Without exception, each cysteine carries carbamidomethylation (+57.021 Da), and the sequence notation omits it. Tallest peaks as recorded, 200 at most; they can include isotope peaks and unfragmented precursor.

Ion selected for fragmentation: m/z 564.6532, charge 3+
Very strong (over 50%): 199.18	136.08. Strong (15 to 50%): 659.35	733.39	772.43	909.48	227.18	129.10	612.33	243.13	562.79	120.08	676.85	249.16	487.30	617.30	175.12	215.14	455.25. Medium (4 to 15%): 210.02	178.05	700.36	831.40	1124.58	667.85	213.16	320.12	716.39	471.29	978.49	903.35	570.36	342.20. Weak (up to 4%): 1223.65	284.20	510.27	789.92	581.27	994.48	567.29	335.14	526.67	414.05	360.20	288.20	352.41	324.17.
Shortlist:
- LILEVSQHLGDNVVR (0.99)
Modified residues: none
Formula: C74H126N22O23
Theoretical neutral mass: 1690.9366 Da
Error: +0.7 ppm
Explained intensity: 65%
Bonds covered: 10 of 14
From protein: ATP synthase subunit beta, mitochondrial (atp-2, P46561)
Location: 104-118
Stretches of unproven order: S6-Q7, G10-D11, N12-V14
Peaks accounted for:
y1: 175.12
y4: 487.30
y6: 659.35
y7: 772.43
y8: 909.48
y8 2+: 455.25
y10: 1124.58
y10 2+: 562.79
y11: 1223.65
y11 2+: 612.33
y12 2+: 676.85
y13 2+: 733.39
y14 2+: 789.92
b2: 227.18
y9-H2O 2+: 510.27
y12-H2O 2+: 667.85
a2: 199.18
LE-CO internal: 215.14
LE internal: 243.13

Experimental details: Material from Caenorhabditis elegans was analysed. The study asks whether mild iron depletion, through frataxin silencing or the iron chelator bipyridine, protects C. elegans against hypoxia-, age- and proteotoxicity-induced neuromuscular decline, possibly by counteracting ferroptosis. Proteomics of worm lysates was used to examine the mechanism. Experimental condition: material: whole worms; extract: tryptic digest of worm lysate. The proteins had been digested by trypsin. Measured on Q Exactive.